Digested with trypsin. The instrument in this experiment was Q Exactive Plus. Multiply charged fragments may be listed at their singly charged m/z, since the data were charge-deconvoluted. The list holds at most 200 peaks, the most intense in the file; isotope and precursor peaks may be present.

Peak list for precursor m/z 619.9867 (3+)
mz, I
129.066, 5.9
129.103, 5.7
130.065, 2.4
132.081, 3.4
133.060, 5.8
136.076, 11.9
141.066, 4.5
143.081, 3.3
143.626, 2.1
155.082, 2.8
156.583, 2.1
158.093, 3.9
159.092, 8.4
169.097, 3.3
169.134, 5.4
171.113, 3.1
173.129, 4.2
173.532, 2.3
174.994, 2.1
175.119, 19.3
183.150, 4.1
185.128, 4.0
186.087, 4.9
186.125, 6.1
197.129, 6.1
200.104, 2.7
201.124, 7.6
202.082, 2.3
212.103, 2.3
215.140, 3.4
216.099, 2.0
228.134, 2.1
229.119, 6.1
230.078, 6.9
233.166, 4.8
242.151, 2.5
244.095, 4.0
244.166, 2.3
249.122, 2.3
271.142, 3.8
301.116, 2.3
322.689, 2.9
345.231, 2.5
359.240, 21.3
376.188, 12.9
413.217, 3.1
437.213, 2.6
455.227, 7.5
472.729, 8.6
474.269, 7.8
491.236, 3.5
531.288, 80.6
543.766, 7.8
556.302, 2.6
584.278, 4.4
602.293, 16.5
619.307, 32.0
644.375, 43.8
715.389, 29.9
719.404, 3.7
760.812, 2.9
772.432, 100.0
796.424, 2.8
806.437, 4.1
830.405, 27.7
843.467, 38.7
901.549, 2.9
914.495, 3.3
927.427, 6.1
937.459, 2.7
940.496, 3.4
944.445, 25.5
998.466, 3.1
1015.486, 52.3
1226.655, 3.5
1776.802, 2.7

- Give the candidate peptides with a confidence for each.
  {"TPNAAFLDNAAGALGDALR": 0.98}

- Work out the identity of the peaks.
  772.432  y8
531.288  y5
1015.486  b10
644.375  y6
843.467  y9
830.405  b8
944.445  b9
359.240  y3
175.119  y1
602.293  b6
376.188  int(FLD)
474.269  y4
201.124  int(LD-CO)
455.227  b5
230.078  int(DN)
229.119  int(LD)
927.427  b9-NH3
129.066  int(AG)
186.087  int(NA)
584.278  b6-H2O
185.128  int(AL)
244.095  int(GDA)
158.093  y1-NH3
271.142  int(AAGA)
143.081  int(AA)
914.495  y10
998.466  b10-NH3
171.113  a2
322.689  y6 2+
200.104  int(AAG)
437.213  b5-H2O
242.151  int(GAL)
212.103  int(PN)
202.082  int(DN-CO)
301.116  int(DNA)